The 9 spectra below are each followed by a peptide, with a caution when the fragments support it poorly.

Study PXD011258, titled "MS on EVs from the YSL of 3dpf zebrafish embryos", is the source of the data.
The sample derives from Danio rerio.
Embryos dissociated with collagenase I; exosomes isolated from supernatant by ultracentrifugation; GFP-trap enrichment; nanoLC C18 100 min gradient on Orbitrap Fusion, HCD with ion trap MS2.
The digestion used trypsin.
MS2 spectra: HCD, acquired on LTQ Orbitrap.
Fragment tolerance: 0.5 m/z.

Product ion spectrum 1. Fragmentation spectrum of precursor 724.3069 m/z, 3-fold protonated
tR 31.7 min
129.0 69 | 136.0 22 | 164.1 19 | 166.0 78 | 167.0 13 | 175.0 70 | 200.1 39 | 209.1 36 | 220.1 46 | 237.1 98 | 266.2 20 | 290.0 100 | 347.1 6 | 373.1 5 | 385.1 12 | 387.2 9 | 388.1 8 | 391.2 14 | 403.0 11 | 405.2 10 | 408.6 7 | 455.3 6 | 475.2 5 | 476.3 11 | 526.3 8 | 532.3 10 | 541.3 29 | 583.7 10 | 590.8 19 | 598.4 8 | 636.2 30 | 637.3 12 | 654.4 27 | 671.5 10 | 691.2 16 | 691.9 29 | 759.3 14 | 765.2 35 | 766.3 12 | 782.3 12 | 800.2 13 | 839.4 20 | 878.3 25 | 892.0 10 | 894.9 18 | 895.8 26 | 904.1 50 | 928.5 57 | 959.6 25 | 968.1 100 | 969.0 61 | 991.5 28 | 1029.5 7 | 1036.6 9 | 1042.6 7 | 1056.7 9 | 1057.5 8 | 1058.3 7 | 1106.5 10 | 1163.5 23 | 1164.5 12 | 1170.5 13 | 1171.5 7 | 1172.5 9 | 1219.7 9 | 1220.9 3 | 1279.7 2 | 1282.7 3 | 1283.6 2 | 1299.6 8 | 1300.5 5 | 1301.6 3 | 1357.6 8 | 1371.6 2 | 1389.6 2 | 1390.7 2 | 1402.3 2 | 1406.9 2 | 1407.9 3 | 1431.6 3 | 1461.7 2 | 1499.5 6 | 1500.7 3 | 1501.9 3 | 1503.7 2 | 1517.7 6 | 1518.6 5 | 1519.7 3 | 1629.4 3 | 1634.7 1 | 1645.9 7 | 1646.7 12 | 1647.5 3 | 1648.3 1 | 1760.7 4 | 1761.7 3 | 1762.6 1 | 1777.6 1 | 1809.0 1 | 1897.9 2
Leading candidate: VHKEC[+57.0215]C[+57.0215]H[+57.0215]GDLLEC[+57.0215]ADDR (0.75)
Annotation: 175.0 [y1], 290.0 [y2], 405.2 [y3], 636.2 [y5], 765.2 [y6], 878.3 [y7], 991.5 [y8], 1106.5 [y9], 1163.5 [y10], 1357.6 [y11], 904.1 [y14 2+], 968.1 [y15 2+], 1036.6 [y16 2+], 691.2 [y16 3+], 237.1 [b2], 654.4 [b5], 590.8 [b9 2+], 1499.5 [y12-H2O], 894.9 [y14-H2O 2+], 347.1 [b3-H2O], 209.1 [a2], 476.3 [y4 or b4-H2O], 759.3 [y12 2+ or b12-H2O 2+], 839.4 [y13 2+ or b13-H2O 2+], 637.3 [y5 M+1], 766.3 [y6 M+1], 1164.5 [y10 M+1], 1500.7 [y12-H2O M+1]

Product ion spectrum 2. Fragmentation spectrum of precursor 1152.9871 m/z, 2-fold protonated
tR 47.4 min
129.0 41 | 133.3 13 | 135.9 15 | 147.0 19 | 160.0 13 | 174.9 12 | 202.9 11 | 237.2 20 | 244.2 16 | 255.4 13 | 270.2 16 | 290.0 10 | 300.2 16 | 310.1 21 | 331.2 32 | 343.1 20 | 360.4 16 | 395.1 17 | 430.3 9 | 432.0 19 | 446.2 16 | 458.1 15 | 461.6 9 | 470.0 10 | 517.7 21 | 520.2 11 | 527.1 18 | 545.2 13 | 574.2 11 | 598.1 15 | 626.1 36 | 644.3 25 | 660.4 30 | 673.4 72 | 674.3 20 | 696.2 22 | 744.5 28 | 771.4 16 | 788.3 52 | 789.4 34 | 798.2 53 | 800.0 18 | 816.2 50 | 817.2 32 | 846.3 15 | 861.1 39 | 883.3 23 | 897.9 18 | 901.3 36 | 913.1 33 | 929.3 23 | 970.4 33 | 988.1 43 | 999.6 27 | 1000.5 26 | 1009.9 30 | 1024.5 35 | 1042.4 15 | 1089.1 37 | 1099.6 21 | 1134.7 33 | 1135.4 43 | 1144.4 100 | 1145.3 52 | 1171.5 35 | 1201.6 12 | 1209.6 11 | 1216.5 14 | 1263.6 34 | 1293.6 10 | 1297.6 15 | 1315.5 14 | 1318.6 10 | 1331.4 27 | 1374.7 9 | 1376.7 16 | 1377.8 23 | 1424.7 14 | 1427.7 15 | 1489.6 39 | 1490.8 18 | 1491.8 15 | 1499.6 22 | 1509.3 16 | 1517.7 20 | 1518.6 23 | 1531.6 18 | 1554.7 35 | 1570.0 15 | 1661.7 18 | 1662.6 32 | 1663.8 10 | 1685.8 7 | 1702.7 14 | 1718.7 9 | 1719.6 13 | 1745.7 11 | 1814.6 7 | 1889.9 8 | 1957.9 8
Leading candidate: EC[+57.0215]C[+57.0215]H[+57.0215]GDLLEC[+57.0215]ADDRADLAK (0.75) / EC[+57.0215]C[+57.0215]HGD[+57.0215]LLEC[+57.0215]ADDRADLAK (0.10)
Annotation, taking the likeliest candidate: 147.0 [y1], 331.2 [y3], 446.2 [y4], 673.4 [y6], 788.3 [y7], 1134.7 [y10], 1263.6 [y11], 1376.7 [y12], 1489.6 [y13], 1661.7 [y15], 290.0 [b2], 816.2 [b6], 929.3 [b7], 1042.4 [b8], 1171.5 [b9], 1331.4 [b10], 129.0 [y1-H2O], 771.4 [y7-NH3], 626.1 [b4-H2O], 798.2 [b6-H2O], 1499.6 [b12-H2O], 1957.9 [b16-NH3], 901.3 [a7], 674.3 [y6 M+1], 789.4 [y7 M+1], 817.2 [b6 M+1], 1490.8 [y13 M+1]

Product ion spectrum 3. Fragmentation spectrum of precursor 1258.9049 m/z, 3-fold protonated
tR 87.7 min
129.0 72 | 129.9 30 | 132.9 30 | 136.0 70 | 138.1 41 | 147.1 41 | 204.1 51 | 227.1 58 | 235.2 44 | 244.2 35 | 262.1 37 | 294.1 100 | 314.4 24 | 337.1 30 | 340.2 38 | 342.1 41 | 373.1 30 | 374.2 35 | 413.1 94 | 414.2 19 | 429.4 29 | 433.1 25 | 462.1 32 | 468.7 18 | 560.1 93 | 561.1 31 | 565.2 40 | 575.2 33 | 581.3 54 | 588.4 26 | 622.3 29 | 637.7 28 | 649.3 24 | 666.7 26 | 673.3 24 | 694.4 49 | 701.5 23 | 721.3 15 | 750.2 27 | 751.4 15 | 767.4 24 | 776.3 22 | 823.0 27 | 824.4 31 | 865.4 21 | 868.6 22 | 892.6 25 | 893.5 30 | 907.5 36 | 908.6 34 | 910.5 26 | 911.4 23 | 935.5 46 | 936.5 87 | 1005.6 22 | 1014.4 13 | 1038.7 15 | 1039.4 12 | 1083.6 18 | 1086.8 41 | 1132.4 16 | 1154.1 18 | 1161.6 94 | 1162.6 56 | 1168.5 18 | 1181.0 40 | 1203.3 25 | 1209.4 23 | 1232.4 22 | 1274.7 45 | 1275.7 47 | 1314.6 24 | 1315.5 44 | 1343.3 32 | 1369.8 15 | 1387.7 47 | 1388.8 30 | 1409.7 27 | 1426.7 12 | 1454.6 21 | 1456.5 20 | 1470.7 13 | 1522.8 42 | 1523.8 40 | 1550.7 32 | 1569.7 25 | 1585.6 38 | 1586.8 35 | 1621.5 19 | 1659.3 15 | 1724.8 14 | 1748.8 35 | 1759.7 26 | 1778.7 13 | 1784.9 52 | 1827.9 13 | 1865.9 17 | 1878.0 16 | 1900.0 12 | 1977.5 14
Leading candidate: RHPYFYAPELLYYANKYNGVFQ[+0.9840]EC[+57.0215]C[+57.0215]QAEDK (0.45) / RHPYFYAPELLYYANKYN[+0.9840]GVFQEC[+57.0215]C[+57.0215]QAEDK (0.30) / RHPYFYAPELLYYANKYNGVFQEC[+57.0215]C[+57.0215]Q[+0.9840]AEDK (0.10) / RHPYFYAPELLYYAN[+0.9840]KYNGVFQEC[+57.0215]C[+57.0215]QAEDK (0.10)
Protein match: Albumin (ALB, P02769) | Organism: Bos taurus
Annotation, taking the likeliest candidate: 147.1 [y1], 262.1 [y2], 462.1 [y4], 750.2 [y6], 1039.4 [y8], 1168.5 [y9], 1315.5 [y10], 1585.6 [y13], 1748.8 [y14], 1456.5 [y24 2+], 294.1 [b2], 701.5 [b5], 935.5 [b7], 1161.6 [b9], 581.3 [b9 2+], 1274.7 [b10], 637.7 [b10 2+], 1387.7 [b11], 694.4 [b11 2+], 1550.7 [b12], 1784.9 [b14], 1181.0 [b19 2+], 1454.6 [y12-NH3], 129.0 [a1 or y1-H2O], 1014.4 [b8-H2O or b16 2+], 136.0 [immonium Y], 751.4 [y6 M+1], 1162.6 [b9 M+1], 1388.8 [b11 M+1]

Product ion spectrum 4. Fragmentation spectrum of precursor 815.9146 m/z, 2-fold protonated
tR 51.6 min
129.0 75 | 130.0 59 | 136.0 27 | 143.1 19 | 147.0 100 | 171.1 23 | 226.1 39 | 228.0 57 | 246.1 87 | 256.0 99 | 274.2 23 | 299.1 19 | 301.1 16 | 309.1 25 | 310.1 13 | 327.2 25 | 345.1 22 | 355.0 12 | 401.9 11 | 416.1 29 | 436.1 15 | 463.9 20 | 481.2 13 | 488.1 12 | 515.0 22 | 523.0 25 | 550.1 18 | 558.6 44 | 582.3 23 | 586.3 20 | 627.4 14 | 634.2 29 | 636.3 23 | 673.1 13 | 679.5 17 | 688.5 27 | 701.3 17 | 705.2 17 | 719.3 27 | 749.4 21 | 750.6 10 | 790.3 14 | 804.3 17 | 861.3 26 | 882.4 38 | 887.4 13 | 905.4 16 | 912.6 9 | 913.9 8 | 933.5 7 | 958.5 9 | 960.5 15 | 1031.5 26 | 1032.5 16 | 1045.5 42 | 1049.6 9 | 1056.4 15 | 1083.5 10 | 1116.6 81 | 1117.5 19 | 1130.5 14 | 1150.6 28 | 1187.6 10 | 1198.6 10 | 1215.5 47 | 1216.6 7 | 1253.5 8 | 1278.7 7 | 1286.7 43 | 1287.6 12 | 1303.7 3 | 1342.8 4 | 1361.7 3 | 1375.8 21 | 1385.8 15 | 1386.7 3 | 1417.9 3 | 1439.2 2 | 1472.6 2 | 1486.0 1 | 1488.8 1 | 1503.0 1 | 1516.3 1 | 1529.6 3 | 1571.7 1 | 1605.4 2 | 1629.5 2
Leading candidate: [+26.0157]-DNPQTHYYAVAVVK (0.90)
Precursor mass error: -0.3 ppm | Explained intensity: 60% | Protein match: Serotransferrin (TF, Q29443) | Organism: Bos taurus | Stretches of unproven order: D1-N2
Annotation: 147.0 [y1], 246.1 [y2], 345.1 [y3], 416.1 [y4], 586.3 [y6], 749.4 [y7], 912.6 [y8], 1049.6 [y9], 1150.6 [y10], 1278.7 [y11], 1375.8 [y12], 688.5 [y12 2+], 256.0 [b2], 481.2 [b4], 582.3 [b5], 719.3 [b6], 882.4 [b7], 1045.5 [b8], 1116.6 [b9], 558.6 [b9 2+], 1215.5 [b10], 1286.7 [b11], 1385.8 [b12], 129.0 [y1-H2O], 327.2 [y3-H2O], 1472.6 [y13-NH3], 701.3 [b6-H2O], 1198.6 [b10-NH3], 228.0 [a2], 1187.6 [a10], 136.0 [immonium Y], 1117.5 [b9 M+1], 1216.6 [b10 M+1], 1287.6 [b11 M+1], 1386.7 [b12 M+1]

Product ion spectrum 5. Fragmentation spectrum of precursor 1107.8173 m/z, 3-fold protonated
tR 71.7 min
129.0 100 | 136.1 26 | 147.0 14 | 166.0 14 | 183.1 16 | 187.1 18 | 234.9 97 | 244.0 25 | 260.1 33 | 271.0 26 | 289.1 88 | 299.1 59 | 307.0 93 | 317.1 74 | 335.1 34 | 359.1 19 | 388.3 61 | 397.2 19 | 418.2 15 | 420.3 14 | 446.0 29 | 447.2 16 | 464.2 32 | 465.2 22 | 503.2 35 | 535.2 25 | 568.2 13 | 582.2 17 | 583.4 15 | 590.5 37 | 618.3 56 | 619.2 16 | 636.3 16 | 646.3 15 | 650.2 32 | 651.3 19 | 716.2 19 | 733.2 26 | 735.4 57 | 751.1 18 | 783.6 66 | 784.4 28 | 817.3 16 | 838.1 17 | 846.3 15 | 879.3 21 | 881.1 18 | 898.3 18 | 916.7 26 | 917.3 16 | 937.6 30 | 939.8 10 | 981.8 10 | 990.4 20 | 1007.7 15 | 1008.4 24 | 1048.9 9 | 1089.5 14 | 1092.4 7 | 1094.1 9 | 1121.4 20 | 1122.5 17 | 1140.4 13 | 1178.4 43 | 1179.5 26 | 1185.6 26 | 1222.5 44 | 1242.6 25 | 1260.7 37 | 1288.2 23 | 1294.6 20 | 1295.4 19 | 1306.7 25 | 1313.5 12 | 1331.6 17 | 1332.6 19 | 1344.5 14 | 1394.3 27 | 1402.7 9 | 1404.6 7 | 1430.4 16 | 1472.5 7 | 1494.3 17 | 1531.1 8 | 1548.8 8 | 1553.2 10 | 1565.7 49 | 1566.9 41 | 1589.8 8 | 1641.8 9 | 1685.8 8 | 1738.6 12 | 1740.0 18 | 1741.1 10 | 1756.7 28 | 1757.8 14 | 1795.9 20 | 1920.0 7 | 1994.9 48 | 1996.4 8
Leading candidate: [+42.0106]-EYEATLEEC[+57.0215]C[+57.0215]AKDDPHAC[+57.0215]YSTVFDKLK (0.35)
Annotation: 147.0 [y1], 260.1 [y2], 388.3 [y3], 503.2 [y4], 650.2 [y5], 937.6 [y8], 1260.7 [y10], 1331.6 [y11], 1565.7 [y13], 783.6 [y13 2+], 1795.9 [y15], 898.3 [y15 2+], 1994.9 [y17], 1222.5 [y20 2+], 1394.3 [y23 2+], 1494.3 [y25 2+], 335.1 [b2], 464.2 [b3], 535.2 [b4], 636.3 [b5], 1641.8 [b13], 1756.7 [b14], 879.3 [b14 2+], 129.0 [y1-H2O], 1242.6 [y10-H2O], 1313.5 [y11-H2O], 317.1 [b2-H2O], 1738.6 [b14-H2O], 307.0 [a2], 136.1 [immonium Y], 1566.9 [y13 M+1], 1757.8 [b14 M+1]

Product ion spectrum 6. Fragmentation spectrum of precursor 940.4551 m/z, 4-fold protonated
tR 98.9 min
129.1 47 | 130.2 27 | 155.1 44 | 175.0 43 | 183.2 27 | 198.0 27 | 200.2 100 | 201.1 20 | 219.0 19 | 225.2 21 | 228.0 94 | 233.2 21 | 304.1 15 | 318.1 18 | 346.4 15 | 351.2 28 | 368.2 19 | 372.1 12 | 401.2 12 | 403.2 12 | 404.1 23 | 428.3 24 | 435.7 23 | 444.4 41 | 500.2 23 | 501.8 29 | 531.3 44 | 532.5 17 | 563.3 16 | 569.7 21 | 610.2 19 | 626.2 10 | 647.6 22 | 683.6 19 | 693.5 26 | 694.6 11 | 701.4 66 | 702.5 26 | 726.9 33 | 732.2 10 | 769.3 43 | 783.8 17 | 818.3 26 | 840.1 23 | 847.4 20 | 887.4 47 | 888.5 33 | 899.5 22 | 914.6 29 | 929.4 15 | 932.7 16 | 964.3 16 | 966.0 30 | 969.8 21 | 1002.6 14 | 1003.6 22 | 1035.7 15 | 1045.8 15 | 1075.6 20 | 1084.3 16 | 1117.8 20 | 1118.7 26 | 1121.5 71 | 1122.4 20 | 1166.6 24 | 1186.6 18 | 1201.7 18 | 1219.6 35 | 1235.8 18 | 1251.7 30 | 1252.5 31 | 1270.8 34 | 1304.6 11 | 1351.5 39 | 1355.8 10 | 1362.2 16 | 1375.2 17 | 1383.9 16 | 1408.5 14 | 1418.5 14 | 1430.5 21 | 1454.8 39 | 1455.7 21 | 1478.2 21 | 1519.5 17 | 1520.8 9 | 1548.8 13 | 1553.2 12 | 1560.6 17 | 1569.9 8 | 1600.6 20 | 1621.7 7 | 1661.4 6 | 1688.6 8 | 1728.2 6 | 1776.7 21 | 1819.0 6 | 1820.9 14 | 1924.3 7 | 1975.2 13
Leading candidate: NLAEILSDREEIAHSMQSTLDDATDDWGIKVER via the M+1 peak (0.95)
Explained intensity: 39% | Protein match: Stomatin (stom, A0A0R4IGK4) | Organism: Danio rerio | Stretches of unproven order: N1-L2, A3-E4, S7-A13, M16-Q17, S18-L20, D21-D25, G28-I29
Annotation: 175.0 [y1], 304.1 [y2], 403.2 [y3], 531.3 [y4], 701.4 [y6], 351.2 [y6 2+], 887.4 [y7], 444.4 [y7 2+], 1002.6 [y8], 501.8 [y8 2+], 1519.5 [y13], 1820.9 [y16], 1084.3 [y19 2+], 1553.2 [y27 2+], 1035.7 [y27 3+], 228.0 [b2], 428.3 [b4], 1454.8 [b13], 840.1 [b15 2+], 969.8 [b17 2+], 1728.2 [b31 2+], 966.0 [y17-H2O 2+], 1252.5 [b11-H2O], 1548.8 [b28-H2O 2+], 200.2 [a2], 1270.8 [b23 2+ or b11], 702.5 [y6 M+1], 888.5 [y7 M+1], 1455.7 [b13 M+1]

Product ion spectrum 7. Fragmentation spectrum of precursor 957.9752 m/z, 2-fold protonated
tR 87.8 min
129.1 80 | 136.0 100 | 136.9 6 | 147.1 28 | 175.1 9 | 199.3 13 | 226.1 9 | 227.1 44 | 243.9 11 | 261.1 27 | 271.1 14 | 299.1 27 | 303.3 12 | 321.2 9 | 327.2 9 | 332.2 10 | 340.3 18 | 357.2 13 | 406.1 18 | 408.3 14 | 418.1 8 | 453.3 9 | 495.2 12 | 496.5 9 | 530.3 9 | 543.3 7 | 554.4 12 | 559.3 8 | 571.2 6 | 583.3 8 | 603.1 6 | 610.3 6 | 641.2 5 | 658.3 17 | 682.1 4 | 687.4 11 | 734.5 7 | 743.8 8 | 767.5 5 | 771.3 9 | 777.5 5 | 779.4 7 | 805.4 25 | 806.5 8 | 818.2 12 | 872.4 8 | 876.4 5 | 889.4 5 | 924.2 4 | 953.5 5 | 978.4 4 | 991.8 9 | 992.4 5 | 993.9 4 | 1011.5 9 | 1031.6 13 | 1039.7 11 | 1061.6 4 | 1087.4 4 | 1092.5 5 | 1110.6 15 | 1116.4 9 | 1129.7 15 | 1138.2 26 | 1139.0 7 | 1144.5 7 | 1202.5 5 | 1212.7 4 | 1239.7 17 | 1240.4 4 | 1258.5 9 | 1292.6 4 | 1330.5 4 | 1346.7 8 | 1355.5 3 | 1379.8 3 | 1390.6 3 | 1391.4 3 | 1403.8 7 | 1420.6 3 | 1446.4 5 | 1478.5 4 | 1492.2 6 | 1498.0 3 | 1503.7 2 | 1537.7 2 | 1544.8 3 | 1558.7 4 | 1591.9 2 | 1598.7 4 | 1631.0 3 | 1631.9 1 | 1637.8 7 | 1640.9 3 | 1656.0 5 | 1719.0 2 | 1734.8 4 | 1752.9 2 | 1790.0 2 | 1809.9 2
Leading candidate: [+26.0157]-HPYFYAPELLYYANK (0.75)
Annotation: 147.1 [y1], 332.2 [y3], 495.2 [y4], 658.3 [y5], 771.3 [y6], 1110.6 [y9], 571.2 [b4], 734.5 [b5], 805.4 [b6], 1031.6 [b8], 1144.5 [b9], 1420.6 [b11], 129.1 [y1-H2O], 641.2 [y5-NH3], 1092.5 [y9-H2O], 1734.8 [y14-NH3], 406.1 [b3-H2O], 1239.7 [b10-H2O], 543.3 [a4], 777.5 [a6], 261.1 [y2 or b2], 136.0 [immonium Y], 806.5 [b6 M+1]

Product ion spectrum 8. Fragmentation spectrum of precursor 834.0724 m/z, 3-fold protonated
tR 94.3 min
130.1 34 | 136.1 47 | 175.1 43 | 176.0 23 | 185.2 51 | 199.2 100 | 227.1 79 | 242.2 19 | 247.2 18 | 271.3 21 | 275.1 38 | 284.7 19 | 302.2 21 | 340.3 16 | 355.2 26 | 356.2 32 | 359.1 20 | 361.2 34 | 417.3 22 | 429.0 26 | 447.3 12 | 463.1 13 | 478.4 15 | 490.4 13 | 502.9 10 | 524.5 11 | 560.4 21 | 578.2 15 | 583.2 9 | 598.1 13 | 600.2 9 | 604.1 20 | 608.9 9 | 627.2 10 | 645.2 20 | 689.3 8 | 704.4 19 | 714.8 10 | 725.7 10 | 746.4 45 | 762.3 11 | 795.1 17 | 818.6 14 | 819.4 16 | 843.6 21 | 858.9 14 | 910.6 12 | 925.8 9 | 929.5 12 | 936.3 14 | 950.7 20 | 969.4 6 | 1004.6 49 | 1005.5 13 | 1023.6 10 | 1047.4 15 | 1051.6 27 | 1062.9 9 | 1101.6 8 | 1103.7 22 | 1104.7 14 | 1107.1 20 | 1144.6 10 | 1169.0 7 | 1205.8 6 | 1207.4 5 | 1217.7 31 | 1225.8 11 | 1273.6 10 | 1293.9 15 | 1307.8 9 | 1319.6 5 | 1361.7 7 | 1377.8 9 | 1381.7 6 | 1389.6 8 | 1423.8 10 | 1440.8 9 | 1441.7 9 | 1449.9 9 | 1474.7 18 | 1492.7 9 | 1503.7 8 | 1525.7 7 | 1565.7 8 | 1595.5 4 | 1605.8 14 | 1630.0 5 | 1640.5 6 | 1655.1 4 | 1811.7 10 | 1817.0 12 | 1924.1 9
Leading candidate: LLLAGYDDFNC[+57.0215]NVWDTLKADR via the M+1 peak (0.98)
Explained intensity: 34% | Protein match: Gnb1l protein (gnb1b, Q803H5) | Organism: Danio rerio | Stretches of unproven order: A4-N10, D15-K18, A19-D20
Annotation: 175.1 [y1], 361.2 [y3], 818.6 [y7], 1004.6 [y8], 502.9 [y8 2+], 1103.7 [y9], 1217.7 [y10], 1377.8 [y11], 689.3 [y11 2+], 227.1 [b2], 340.3 [b3], 1474.7 [y12-NH3], 199.2 [a2], 746.4 [b7 or y12 2+], 136.1 [immonium Y], 1005.5 [y8 M+1], 1104.7 [y9 M+1]

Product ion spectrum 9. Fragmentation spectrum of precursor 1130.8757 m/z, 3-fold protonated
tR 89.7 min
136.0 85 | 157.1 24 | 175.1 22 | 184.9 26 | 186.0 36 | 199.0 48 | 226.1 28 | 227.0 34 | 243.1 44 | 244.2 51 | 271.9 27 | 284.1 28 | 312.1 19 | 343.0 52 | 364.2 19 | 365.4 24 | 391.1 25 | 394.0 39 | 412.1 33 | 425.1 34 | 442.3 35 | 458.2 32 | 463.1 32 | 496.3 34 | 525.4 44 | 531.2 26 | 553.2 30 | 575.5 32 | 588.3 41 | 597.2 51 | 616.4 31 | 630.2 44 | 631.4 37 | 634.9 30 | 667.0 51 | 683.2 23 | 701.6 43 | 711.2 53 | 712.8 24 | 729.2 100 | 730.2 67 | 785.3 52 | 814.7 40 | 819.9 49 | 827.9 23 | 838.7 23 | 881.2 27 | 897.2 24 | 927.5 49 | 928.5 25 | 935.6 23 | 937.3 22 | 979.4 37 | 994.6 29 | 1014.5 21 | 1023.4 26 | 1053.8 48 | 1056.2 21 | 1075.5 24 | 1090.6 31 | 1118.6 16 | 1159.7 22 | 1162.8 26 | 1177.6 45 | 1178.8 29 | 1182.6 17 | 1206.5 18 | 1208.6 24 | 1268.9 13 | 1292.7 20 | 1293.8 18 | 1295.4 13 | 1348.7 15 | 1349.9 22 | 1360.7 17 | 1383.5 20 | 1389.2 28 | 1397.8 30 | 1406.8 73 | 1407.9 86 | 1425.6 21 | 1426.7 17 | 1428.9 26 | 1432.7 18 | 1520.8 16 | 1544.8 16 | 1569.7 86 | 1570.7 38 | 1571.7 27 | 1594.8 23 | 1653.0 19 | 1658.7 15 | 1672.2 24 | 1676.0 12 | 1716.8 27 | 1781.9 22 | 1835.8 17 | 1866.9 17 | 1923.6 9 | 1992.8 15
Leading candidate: IEGSDKVPVDPSTYGQFYGGDSYIILYSYR via the M+1 peak (0.70) / IEGSDKVPVDPSTYGQ[+0.9840]FYGGDSYIILYSYR (0.25)
Protein match: Gelsolin (gsna, A0A8M9P366) | Organism: Danio rerio
Annotation, taking the likeliest candidate: 175.1 [y1], 425.1 [y3], 588.3 [y4], 701.6 [y5], 814.7 [y6], 927.5 [y7], 1090.6 [y8], 1177.6 [y9], 1292.7 [y10], 1349.9 [y11], 1406.8 [y12], 1569.7 [y13], 785.3 [y13 2+], 1716.8 [y14], 243.1 [b2], 630.2 [b6], 729.2 [b7], 365.4 [b7 2+], 463.1 [b9 2+], 157.1 [y1-H2O], 1159.7 [y9-H2O], 1023.4 [b10-NH3], 1206.5 [b12-H2O], 136.0 [immonium Y], 928.5 [y7 M+1], 1178.8 [y9 M+1], 1293.8 [y10 M+1], 1570.7 [y13 M+1]